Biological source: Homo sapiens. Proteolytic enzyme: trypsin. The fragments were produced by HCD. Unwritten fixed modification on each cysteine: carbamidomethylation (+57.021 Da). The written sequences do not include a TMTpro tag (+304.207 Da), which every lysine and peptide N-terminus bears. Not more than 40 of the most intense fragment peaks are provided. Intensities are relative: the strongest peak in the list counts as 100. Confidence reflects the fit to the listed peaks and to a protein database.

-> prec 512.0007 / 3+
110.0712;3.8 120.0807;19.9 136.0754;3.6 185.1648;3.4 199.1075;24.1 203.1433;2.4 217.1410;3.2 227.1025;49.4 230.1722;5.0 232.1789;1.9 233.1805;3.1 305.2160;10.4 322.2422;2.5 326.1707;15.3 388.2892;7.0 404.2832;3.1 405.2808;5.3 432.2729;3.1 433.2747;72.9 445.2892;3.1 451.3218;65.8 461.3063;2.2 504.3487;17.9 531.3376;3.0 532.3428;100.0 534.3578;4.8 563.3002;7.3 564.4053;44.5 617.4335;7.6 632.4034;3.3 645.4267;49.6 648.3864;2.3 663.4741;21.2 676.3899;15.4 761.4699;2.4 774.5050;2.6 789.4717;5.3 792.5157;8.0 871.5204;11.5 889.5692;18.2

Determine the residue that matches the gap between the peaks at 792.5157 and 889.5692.
Observed difference: 97.0535. Matching residue: proline (P). Residue mass: 97.0528.

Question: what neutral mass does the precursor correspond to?
1532.980 Da = 3 × (m/z − 1.00728).

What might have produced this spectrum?
QVIPEVIK
Confidence in the match: near certain

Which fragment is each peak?
y1 451.3218
y2 564.4053
y3 663.4741
y4 792.5157
y5 889.5692
y5^2 445.2892
b1 433.2747
b2 532.3428
b3 645.4267
b5 871.5204
y4-H2O 774.5050
a1 405.2808
a2 504.3487
a3 617.4335
int PE-CO 199.1075
int PE 227.1025
int PEV 326.1707
tag ion 305.2160

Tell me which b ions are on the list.
b1, b2, b3 and b5.

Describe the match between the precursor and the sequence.
Referenced to the computed m/z of 512.0002, the error is +1.0 ppm.